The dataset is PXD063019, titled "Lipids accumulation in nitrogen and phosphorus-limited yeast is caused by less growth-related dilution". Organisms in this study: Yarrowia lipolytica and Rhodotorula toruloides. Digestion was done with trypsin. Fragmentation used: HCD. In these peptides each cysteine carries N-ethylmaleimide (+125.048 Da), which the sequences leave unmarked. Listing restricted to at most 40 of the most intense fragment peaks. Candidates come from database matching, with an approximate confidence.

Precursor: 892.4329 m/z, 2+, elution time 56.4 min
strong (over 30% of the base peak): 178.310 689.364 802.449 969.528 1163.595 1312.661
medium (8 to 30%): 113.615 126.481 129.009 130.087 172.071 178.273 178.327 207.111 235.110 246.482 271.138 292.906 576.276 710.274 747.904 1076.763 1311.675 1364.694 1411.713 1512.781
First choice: SFGQSNPTYLLSGNNGK
Match confidence: high, 90%
Modifications: none
Molecular formula: C77H118N22O27
Calculated monoisotopic mass: 1782.8537 Da
Error: -1.4 ppm
Share of listed intensity explained: 21%
Peak labels:
576.276: y6+
689.364: y7+
802.449: y8+
1364.694: y13+
235.110: b2+
130.087: y1-NH3+